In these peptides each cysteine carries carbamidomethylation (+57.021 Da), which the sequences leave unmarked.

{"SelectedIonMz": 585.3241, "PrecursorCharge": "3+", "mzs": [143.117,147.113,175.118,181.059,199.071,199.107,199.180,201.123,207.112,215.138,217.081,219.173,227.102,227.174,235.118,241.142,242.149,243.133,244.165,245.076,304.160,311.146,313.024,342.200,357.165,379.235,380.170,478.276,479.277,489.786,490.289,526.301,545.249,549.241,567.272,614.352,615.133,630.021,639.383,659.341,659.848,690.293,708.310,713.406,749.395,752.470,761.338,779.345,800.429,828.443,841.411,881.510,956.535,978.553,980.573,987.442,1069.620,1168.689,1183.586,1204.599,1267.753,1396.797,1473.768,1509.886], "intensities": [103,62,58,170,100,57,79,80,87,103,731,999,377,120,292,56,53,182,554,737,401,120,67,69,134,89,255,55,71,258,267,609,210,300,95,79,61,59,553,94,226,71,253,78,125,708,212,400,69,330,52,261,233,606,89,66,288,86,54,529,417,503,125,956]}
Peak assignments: 147.113 y1 +K, 244.165 y2 +P, 614.352 y5 +LQE, 828.443 y7 +DV, 956.535 y8 +K, 1069.620 y9 +L, 1168.689 y10 +V, 1267.753 y11 +V, 1396.797 y12 +E, 1509.886 y13 +L, 245.076 b2 +DE, 217.081 a2, 342.200 internal LEV
Best match: DELEVVLKDVLQEPK
Posterior probability: 99%
Formula: C78H132N18O27 | Monoisotopic mass: 1752.9509 Da | Error: -0.3 ppm | Cleavages seen: 10 of 14 | Protein match: Neprilysin (MME, P08473) | Residues the ladder does not order: D1-E2, D9-V10, L11-E13

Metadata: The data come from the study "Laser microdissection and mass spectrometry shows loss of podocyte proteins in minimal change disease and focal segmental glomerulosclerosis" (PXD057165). In terms of species, the sample is from Homo sapiens. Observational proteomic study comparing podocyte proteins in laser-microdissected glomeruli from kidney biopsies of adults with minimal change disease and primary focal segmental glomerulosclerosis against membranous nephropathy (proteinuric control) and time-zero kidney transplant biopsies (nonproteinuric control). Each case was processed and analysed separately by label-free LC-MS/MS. Digested with trypsin. Instrument of acquisition: Q Exactive.